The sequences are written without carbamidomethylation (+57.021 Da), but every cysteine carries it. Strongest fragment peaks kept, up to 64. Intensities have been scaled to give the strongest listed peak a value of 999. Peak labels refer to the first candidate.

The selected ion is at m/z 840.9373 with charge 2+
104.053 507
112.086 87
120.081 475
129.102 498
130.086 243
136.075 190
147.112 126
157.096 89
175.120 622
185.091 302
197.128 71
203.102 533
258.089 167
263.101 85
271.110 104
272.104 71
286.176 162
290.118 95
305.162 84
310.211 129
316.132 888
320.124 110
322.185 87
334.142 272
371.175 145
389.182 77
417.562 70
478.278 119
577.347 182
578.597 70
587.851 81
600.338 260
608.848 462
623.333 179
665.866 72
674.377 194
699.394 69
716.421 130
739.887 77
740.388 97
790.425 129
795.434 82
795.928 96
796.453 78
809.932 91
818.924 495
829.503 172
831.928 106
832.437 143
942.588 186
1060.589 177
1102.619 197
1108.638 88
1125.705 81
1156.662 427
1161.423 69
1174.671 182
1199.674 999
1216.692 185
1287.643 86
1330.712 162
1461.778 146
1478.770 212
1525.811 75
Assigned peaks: {"y1": 175.120, "y2": 322.185, "y4": 478.278, "y5": 577.347, "y10": 1216.692, "y10++": 608.848, "y11++": 674.377, "y12": 1478.770, "y12++": 739.887, "y13++": 790.425, "b2": 203.102, "b3": 334.142, "y2-NH3": 305.162, "y6-NH3": 716.421, "y7-NH3": 829.503, "y8-NH3": 942.588, "y9-NH3": 1102.619, "y10-NH3": 1199.674, "y10-NH3++": 600.338, "y11-NH3": 1330.712, "y11-NH3++": 665.866, "y12-NH3": 1461.778, "b2-H2O": 185.091, "b3-H2O": 316.132, "parent-H2O++": 831.928, "parent-NH3++": 832.437, "internal-VG-CO": 129.102, "internal-VG": 157.096, "internal-PC": 258.089, "internal-PCL": 371.175, "imm(M)": 104.053, "imm(R-NH3)": 112.086, "imm(F)": 120.081, "y12++ isotope": 740.388}
Plausible peptides: {"TTMMPCLLRVGVFR": "firm"}
PTMs: only the fixed ones; Monoisotopic mass: 1679.8674 Da; Mass error: -4.3 ppm; Intensity explained: 69%; Bonds covered: 8 of 13; Observed mass: 1679.860 Da

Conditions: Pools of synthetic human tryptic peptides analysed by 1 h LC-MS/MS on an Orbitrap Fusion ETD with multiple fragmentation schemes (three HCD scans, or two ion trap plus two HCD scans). Conditions of this sample: run type: standard. Which fragmentation method? HCD. These are synthetic peptides, not a digest.